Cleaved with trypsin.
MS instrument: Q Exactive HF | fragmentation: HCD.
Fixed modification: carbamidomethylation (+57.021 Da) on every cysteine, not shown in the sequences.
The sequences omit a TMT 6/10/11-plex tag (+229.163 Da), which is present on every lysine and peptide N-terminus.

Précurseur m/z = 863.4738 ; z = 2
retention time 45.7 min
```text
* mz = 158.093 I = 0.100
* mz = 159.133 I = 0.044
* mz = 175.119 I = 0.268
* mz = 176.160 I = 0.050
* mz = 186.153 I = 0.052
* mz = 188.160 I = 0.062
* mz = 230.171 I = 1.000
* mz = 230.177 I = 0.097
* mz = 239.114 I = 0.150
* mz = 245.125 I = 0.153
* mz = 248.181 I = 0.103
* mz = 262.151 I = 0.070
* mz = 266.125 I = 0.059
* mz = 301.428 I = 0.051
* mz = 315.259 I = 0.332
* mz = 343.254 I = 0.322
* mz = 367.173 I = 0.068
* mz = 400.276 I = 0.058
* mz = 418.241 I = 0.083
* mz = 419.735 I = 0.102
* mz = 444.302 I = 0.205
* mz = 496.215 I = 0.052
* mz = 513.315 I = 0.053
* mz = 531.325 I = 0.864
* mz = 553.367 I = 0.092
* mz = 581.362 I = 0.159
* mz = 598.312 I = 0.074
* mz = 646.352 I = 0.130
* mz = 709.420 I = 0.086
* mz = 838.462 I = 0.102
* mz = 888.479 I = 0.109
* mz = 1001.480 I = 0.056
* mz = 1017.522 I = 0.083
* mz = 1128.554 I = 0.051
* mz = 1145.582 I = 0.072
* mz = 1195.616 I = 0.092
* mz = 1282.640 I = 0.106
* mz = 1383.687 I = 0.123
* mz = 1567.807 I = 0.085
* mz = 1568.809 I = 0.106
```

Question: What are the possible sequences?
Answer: ITHQELEDLGVSR (confident)

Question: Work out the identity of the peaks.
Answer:
m/z 158.093: y1-NH3
m/z 175.119: y1
m/z 230.171: intact tag
m/z 239.114: int(TH)
m/z 245.125: y2-NH3
m/z 262.151: y2
m/z 266.125: int(HQ)
m/z 315.259: a1
m/z 343.254: b1
m/z 367.173: int(THQ)
m/z 418.241: y4
m/z 444.302: b2
m/z 496.215: int(THQE)
m/z 513.315: y5-H2O
m/z 531.325: y5
m/z 553.367: a3
m/z 581.362: b3
m/z 598.312: b8 2+
m/z 646.352: y6
m/z 709.420: b4
m/z 838.462: b5
m/z 888.479: y8
m/z 1017.522: y9
m/z 1128.554: y10-NH3
m/z 1145.582: y10
m/z 1195.616: b8
m/z 1282.640: y11
m/z 1383.687: y12

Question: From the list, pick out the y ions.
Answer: y1, y2, y4, y5, y6, y8, y9, y10, y11 and y12.

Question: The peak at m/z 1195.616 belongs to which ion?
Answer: At m/z 1195.616: b8, corresponding to the first 8 residues (ITHQELED), charge 1+.

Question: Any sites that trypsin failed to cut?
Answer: None.

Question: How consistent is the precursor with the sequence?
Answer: The theoretical m/z is 863.4703, which gives an error of +4.1 ppm.